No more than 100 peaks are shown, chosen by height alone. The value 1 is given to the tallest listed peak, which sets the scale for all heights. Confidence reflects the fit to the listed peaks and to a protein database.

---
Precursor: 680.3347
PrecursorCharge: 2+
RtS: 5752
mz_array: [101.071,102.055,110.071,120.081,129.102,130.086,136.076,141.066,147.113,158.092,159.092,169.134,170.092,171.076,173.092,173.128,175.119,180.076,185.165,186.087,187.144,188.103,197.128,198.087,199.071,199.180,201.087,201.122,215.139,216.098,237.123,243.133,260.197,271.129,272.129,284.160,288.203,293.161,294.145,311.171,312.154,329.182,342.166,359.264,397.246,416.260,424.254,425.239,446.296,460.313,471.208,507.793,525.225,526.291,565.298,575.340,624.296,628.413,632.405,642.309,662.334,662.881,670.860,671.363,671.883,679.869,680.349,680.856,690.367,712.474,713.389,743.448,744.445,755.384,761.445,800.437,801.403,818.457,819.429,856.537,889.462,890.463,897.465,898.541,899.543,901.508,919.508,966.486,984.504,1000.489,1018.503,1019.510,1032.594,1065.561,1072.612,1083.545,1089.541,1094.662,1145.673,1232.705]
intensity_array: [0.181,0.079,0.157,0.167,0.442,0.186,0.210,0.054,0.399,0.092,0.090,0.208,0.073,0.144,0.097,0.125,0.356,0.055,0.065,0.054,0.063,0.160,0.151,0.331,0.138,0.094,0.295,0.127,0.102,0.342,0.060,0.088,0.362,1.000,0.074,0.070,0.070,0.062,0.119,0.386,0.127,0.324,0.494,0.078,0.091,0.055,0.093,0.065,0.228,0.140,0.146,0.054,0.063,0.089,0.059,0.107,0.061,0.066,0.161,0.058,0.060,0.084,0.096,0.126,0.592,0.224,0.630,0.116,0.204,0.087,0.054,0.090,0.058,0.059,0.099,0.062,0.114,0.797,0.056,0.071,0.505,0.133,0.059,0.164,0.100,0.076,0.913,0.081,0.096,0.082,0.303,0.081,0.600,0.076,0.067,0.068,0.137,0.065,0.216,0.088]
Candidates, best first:
  [+27.9949]-ELAEAQDDSILK (prob. 0.90)
Modified residues: formylation on the N-terminus
Molecular formula: C57H94N14O24
Precursor error: -1.2 ppm
Cleavages seen: 8 of 11
Protein match: ATP synthase F(0) complex subunit e, mitochondrial (Atp5me, Q06185)
Location: 60-71
Protein's organism: Mus musculus
Observed mass: 1358.655 Da
Order not shown by the fragments: E1-L2, A5-Q6, S9-I10
Matched peaks: 271.129 b2, 889.462 y8, 342.166 b3, 129.102 y1-H2O, 147.113 y1, 260.197 y2, 1018.503 y9, 690.367 y6, 130.086 y1-NH3, 101.071 imm(Q), 471.208 b4, 460.313 y4, 1089.541 y10, 890.463 y8 M+1, 801.403 y7-NH3, 575.340 y5, 243.133 a2, 1000.489 y9-H2O, 1019.510 y9 M+1, 102.055 imm(E), 272.129 b2 M+1

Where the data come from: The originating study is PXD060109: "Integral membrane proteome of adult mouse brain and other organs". Taxon: Mus musculus. Sample conditions: genotype: wild type; material: skeletal muscle; extract: integral membrane fraction (carbonate-extracted); time: adult. Peptides were generated by digestion with trypsin.